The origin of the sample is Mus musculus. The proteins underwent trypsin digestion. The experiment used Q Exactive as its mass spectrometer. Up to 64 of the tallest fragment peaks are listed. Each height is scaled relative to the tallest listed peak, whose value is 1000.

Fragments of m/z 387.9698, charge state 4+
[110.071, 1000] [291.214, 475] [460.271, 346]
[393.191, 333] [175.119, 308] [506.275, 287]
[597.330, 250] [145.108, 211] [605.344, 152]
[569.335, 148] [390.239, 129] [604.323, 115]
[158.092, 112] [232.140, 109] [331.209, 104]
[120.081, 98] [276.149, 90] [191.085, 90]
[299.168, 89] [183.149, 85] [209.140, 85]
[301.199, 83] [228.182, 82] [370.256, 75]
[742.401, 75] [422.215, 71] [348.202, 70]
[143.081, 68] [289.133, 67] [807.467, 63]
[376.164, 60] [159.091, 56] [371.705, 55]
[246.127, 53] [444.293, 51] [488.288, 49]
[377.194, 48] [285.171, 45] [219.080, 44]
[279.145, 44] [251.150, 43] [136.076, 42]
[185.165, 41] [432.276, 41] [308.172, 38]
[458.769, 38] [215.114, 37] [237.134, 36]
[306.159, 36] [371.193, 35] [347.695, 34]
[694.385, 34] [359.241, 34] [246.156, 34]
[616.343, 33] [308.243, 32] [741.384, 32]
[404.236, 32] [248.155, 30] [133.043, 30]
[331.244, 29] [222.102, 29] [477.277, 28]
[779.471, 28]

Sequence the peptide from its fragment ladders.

Neutral precursor mass: 1547.850 Da, from m/z 387.9698 at charge 4+.

y series (read from the C-terminus; start 19.018, water plus a proton):
y1 175.119: +156.101 = R
y2 306.159: +131.040 = M
y3 393.191: +87.032 = S
y4 506.275: +113.084 = L/I
y5 605.344: +99.069 = V
y6 742.401: +137.057 = H
Gap from the last y ion to MH+: 806.46 = a stretch of undetermined residues

For the b series, read from the N-terminus and start from a proton (1.007):
b1 276.149: +275.142 = M with the terminal +144.10
b3 460.271: +184.122 = maybe A + L/I; order not shown
b4 597.330: +137.059 = H
b5 694.385: +97.055 = P
b6 807.467: +113.082 = L/I

Reading, N- to C-terminus: [iTRAQ4plex]-M<184.122>HPLHVLSMR (unresolved stretches are given as masses). Any L could be I.

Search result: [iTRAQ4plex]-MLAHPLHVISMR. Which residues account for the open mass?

184.122 = LA (calculated 184.121)
Calculated mass 1547.855 Da; observed 1547.850 Da.

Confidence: near certain
Interpreted peaks:
110.071	imm(H)
145.108	cleaved tag
158.092	y1-17
175.119	y1
191.085	internal SM-28
209.140	internal HV-28
219.080	internal SM
237.134	internal HV
248.155	a1
251.150	internal LH
276.149	b1
289.133	y2-17
299.168	b4^2
306.159	y2
347.695	b5^2
348.202	internal HPL
371.705	y6^2
376.164	y3-17
393.191	y3
404.236	b6^2
432.276	a3
460.271	b3
506.275	y4
569.335	a4
597.330	b4
605.344	y5
694.385	b5
742.401	y6
779.471	a6
807.467	b6